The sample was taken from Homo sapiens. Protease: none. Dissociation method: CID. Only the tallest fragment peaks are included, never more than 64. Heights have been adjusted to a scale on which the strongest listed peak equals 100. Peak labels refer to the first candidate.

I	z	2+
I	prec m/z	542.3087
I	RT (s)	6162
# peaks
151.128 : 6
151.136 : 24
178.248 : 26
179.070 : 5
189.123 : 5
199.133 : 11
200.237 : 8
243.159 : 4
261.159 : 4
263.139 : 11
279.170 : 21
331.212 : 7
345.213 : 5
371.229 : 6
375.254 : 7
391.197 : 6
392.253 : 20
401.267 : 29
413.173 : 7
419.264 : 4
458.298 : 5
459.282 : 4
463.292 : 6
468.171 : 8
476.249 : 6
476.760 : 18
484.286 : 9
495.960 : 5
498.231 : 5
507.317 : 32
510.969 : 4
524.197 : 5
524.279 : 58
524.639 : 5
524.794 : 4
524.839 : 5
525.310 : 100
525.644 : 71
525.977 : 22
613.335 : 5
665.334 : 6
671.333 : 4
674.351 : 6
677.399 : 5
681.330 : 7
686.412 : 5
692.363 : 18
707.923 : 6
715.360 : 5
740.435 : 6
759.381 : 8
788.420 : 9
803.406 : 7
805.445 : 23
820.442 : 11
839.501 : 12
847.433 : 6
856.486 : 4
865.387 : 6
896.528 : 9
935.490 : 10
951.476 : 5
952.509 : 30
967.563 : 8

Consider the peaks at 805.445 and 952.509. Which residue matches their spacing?
The spacing of 147.064 matches phenylalanine (F), whose residue mass is 147.068.

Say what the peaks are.
m/z 261.159: y2-H2O
m/z 279.170: y2
m/z 391.197: b3
m/z 392.253: y3
m/z 674.351: b6-H2O
m/z 692.363: b6
m/z 788.420: b7-NH3
m/z 805.445: b7
m/z 856.486: y7
m/z 935.490: b8-NH3
m/z 952.509: b8

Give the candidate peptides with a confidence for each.
NLYTSILFL (confidence 0.99)